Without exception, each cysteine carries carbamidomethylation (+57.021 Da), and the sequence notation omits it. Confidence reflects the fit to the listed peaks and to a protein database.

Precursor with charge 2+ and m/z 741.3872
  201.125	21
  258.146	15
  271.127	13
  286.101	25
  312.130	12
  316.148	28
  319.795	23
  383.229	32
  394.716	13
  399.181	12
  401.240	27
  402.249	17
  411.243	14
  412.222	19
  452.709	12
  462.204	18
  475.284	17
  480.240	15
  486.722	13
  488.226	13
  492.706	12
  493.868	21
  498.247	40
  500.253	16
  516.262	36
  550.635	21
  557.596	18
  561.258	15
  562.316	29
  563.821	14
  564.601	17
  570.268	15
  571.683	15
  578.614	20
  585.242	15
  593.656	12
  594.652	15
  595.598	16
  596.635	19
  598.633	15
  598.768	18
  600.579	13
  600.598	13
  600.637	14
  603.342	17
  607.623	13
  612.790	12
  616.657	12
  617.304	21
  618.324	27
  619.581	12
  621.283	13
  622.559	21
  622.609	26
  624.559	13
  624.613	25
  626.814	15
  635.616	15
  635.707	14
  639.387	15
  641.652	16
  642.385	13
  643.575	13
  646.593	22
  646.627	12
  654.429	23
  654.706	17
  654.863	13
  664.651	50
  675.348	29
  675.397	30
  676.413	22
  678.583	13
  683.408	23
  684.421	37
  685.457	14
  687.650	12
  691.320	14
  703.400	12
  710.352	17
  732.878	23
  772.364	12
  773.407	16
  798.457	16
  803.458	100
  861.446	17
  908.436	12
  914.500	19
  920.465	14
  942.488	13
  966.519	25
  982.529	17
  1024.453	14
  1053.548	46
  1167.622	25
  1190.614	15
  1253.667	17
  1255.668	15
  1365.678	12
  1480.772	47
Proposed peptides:
  VESLSYQLSSLQK (very likely, 90%)
PTMs: none | Elemental formula: C65H108N16O23 | Calculated mass: 1480.7773 Da | Precursor mass error: -11.8 ppm | Intensity explained: 24% | From protein: Lamin-B2 (LMNB2, F1MJI7)
Fragment ions:
258.15 y2-NH3
316.15 b3
475.28 y4
498.25 b5-H2O
516.26 b5
562.32 y5
618.32 y11-H2O^2+
675.40 y6
732.88 precursor-NH3^2+
803.46 y7
920.47 b8
966.52 y8
1053.55 y9
1253.67 y11
1365.68 y12-NH3

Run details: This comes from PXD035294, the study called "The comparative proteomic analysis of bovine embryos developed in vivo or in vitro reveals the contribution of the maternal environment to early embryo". The biological source of the sample is Bos taurus. Cleavage enzyme: trypsin. Acquisition was done on timsTOF.